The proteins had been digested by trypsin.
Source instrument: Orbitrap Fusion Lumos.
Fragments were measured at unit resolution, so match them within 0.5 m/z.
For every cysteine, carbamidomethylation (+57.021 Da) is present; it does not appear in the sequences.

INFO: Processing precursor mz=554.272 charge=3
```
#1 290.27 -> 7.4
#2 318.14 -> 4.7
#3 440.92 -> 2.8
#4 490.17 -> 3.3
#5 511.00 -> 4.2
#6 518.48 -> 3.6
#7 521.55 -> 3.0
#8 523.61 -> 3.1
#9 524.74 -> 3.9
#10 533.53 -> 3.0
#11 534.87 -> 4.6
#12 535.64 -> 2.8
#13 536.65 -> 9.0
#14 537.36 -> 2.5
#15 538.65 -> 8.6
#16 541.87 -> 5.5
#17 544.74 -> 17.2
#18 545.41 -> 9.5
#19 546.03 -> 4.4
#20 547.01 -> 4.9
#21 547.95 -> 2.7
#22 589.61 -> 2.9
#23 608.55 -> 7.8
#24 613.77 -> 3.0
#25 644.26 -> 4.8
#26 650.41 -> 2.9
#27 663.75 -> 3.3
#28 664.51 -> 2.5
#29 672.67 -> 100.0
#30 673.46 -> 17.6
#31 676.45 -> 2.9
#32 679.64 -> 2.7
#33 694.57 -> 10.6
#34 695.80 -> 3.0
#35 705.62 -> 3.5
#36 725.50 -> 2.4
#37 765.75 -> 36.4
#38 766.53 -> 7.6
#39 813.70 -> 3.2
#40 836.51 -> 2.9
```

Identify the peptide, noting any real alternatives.
1. MWGAFQDMPHLLSK	confident, 99%

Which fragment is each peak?
b2+ (318.14); y9++ (534.87); y10++ (608.55); y12++ (672.67); y6-H2O+ (676.45); y6+ (694.57); y13++ (765.75)